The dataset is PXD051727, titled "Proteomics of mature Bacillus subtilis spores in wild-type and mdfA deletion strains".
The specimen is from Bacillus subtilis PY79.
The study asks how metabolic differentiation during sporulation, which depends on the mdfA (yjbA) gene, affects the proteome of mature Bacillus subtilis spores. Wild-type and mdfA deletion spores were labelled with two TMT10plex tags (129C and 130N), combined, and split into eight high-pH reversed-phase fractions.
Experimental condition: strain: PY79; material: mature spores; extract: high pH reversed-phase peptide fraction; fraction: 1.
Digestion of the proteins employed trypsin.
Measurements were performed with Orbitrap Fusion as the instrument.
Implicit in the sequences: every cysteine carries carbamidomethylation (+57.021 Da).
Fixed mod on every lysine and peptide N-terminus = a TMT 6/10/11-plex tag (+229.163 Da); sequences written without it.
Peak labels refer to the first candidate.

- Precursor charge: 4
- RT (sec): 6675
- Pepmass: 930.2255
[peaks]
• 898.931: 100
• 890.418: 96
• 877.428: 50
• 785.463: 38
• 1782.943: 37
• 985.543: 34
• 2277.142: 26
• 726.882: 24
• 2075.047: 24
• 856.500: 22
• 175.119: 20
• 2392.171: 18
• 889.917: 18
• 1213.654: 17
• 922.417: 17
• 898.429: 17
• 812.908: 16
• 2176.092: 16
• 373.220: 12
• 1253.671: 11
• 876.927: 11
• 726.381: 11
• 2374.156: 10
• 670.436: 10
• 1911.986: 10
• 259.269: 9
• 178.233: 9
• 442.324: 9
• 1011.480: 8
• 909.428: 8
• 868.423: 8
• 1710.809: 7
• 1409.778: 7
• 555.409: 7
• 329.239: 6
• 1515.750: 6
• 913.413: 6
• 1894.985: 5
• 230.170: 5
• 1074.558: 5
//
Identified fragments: y1+ 175.119 | y3+ 373.220 | y11+ 1253.671 | y12+ 1409.778 | y15+ 1782.943 | y16+ 1911.986 | y17+ 2075.047 | y18+ 2176.092 | y19+ 2277.142 | y20+ 2392.171 | b1+ 329.239 | b2+ 442.324 | b3+ 555.409 | b4+ 670.436 | b5+ 785.463 | b6+ 856.500 | b7+ 985.543 | b9+ 1213.654 | y20-H2O+ 2374.156 | intact tag 230.170
Leading candidate: VLLDDAELDLDTTYEPFERPLGEELLEPTR (0.99)
Precursor mass error: -3.9 ppm
Matched intensity: 44%
Cleavages seen: 18 of 29
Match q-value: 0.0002
Taxon: Bacillus subtilis
Measured neutral mass: 3716.873 Da
Residues whose order the peaks leave open: L8-D9, P16-E18, P20-E27, P28-T29